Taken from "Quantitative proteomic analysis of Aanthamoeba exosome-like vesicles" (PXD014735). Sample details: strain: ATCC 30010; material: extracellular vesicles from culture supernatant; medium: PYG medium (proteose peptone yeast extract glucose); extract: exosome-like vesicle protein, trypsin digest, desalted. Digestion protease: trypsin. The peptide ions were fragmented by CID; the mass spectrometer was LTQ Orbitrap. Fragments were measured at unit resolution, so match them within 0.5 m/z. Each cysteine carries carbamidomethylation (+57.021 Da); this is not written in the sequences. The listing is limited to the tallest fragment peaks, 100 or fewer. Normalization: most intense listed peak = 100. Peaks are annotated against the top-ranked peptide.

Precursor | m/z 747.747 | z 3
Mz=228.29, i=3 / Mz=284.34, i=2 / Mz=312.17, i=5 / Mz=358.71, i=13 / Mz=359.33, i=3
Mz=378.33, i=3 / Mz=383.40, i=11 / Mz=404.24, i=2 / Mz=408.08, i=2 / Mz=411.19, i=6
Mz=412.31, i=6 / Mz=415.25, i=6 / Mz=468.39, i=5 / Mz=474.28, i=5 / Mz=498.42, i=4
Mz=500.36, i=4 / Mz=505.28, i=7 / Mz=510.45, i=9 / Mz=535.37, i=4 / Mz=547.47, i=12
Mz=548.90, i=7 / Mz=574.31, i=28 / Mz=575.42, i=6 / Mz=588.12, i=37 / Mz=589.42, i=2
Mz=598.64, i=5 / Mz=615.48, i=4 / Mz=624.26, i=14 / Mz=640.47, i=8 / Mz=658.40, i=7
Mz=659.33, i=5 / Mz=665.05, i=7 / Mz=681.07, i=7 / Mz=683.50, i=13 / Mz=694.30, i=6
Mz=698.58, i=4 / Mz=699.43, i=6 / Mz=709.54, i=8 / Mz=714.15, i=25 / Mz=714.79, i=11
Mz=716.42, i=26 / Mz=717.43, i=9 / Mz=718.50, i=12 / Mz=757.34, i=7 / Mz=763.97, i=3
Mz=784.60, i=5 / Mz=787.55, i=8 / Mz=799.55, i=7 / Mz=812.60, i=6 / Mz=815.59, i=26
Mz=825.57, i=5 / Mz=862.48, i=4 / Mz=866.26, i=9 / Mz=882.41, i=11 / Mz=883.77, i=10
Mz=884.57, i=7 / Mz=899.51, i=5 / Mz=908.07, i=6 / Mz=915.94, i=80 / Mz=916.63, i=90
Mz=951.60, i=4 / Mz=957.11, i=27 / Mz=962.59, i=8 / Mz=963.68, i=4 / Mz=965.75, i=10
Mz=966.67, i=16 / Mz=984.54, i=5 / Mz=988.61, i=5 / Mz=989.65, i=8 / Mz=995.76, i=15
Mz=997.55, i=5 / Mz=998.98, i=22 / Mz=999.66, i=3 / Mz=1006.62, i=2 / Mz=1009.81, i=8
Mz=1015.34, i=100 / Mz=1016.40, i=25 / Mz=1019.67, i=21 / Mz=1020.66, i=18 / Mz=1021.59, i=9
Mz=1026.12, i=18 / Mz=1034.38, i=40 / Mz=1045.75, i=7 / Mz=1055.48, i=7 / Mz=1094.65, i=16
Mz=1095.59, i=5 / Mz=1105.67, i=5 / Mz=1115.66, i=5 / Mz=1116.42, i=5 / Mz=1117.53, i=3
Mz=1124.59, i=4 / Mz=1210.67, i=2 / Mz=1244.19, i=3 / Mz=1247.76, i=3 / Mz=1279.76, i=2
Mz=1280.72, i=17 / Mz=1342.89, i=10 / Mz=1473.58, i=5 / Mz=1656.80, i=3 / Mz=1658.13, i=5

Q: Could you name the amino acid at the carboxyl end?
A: Arginine (R).

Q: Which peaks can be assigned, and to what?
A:
228.29,y2-H2O
284.34,a3
312.17,b3
358.71,y6^2
359.33,y3
383.40,a4
411.19,b4
474.28,y4
498.42,b10^2
510.45,y9^2
574.31,y10^2
588.12,y5
624.26,y11^2
640.47,b13^2
699.43,y6-NH3
714.15,b14^2
716.42,y6
717.43,y6+i
815.59,y7
825.57,b8
882.41,b9
915.94,y17^2
962.59,y8
963.68,y8+i
965.75,y18^2
995.76,b10
998.98,b19^2
1015.34,y19^2
1019.67,y9
1034.38,b20^2
1094.65,b11
1095.59,b11+i
1279.76,b13

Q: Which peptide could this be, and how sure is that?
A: VLVVPTESGLVQGFVQNDLAR (confident)